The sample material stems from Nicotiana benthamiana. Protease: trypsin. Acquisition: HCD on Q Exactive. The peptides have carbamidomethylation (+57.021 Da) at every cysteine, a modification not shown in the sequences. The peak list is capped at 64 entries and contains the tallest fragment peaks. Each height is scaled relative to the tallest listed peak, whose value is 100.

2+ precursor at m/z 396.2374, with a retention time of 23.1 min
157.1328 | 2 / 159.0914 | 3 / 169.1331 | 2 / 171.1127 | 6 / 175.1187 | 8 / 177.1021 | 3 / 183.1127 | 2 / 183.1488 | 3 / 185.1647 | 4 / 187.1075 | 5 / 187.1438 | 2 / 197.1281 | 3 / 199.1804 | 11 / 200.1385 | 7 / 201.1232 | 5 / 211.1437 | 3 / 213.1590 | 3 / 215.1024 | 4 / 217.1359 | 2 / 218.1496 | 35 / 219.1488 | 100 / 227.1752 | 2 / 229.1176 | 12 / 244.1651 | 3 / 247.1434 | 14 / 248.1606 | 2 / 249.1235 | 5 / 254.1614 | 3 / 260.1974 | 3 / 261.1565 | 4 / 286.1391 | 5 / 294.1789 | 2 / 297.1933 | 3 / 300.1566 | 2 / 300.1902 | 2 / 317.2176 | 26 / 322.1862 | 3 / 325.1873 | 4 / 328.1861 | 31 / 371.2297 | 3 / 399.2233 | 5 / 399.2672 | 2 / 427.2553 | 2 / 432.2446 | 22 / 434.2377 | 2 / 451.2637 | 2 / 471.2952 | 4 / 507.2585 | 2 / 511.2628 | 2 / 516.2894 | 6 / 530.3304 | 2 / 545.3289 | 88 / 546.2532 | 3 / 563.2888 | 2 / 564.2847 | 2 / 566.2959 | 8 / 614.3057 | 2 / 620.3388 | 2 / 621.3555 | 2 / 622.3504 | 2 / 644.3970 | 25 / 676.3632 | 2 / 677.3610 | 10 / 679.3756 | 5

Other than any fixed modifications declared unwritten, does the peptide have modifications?
Nope.

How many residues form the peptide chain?
Number of residues: 7.

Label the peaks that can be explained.
y2+ at 218.1496 | y3+ at 317.2176 | y4+ at 432.2446 | y5+ at 545.3289 | y6+ at 644.3970 | b2+ at 247.1434 | y2-H2O+ at 200.1385 | y2-NH3+ at 201.1232 | y3-NH3+ at 300.1902 | a2+ at 219.1488 | int. VA at 171.1127 | int. VI-CO at 185.1647 | int. DV-CO at 187.1075 | int. VI at 213.1590 | int. DV at 215.1024 | int. ID at 229.1176 | int. DVA at 286.1391 | int. VID at 328.1861 | int. IDVA at 399.2233 | int. VIDV at 427.2553

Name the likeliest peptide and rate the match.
{"FVIDVAK": 0.98}

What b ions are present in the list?
b2.

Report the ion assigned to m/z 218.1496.
What appears at m/z 218.1496 is y2+, namely the last 2 residues (AK), charge 1+.

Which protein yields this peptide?
Probable mannitol dehydrogenase (LOC104216600, A0A1U7VSU3, Nicotiana sylvestris), residues 349 to 355; number of other genes with the same peptide: 3.